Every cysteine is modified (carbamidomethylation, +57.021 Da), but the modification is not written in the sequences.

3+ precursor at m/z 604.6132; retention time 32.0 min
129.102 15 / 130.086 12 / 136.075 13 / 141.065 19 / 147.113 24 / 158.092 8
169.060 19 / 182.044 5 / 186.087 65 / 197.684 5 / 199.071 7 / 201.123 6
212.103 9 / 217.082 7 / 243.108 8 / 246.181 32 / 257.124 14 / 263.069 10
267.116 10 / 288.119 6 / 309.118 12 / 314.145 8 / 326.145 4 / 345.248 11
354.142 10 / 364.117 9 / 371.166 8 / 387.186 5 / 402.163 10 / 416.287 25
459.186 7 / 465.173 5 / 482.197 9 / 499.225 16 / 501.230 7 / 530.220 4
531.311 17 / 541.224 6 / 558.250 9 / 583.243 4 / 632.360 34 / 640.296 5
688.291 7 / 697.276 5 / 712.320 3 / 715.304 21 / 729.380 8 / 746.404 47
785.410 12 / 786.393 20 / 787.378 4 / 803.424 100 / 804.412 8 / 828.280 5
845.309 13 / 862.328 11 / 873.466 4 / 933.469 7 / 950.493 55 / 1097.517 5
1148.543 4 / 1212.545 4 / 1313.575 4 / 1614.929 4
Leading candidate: ANANQTDM(ox)FGNTDAVVK, 99%
Molecular formula: C74H118N22O29S
Monoisotopic mass: 1810.8156 Da
Mass error: +1.2 ppm
Share of listed intensity explained: 79%
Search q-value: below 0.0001
Protein: Coatomer subunit alpha (SMACR_03535, A0A8S8ZZB5)
Organism: Sordaria macrospora
Observed mass: 1810.818 Da
Identified fragments: 803.42 = y8, 186.09 = b2, 950.49 = y9, 746.40 = y7, 632.36 = y6, 246.18 = y2, 416.29 = y4, 147.11 = y1, 715.30 = b7, 786.39 = y8-NH3, 169.06 = b2-NH3, 531.31 = y5, 499.23 = b5, 129.10 = y1-H2O, 257.12 = b3, 845.31 = b8-NH3, 785.41 = y8-H2O, 130.09 = y1-NH3, 862.33 = b8, 345.25 = y3, 263.07 = int(DM(ox)), 402.16 = int(NTDA), 354.14 = b4-NH3, 482.20 = b5-NH3, 364.12 = int(TDM(ox)), 158.09 = a2, 243.11 = int(NQ), 729.38 = y7-NH3, 371.17 = b4, 314.15 = int(ANQ), 199.07 = int(TD-H2O), 217.08 = int(TD), 933.47 = y9-NH3, 288.12 = int(TDA), 387.19 = int(TDAV), 583.24 = b6-NH3, 1212.55 = y11

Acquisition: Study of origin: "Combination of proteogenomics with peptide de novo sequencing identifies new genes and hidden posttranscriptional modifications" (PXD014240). Sample from Sordaria macrospora. Sample details: strain: R19027 (wild type); genotype: wild type; genome: PRJNA391581; material: mycelium; time: 7 days; medium: BMM liquid medium; method: trypsin digestion, pH 8. The proteins underwent trypsin digestion.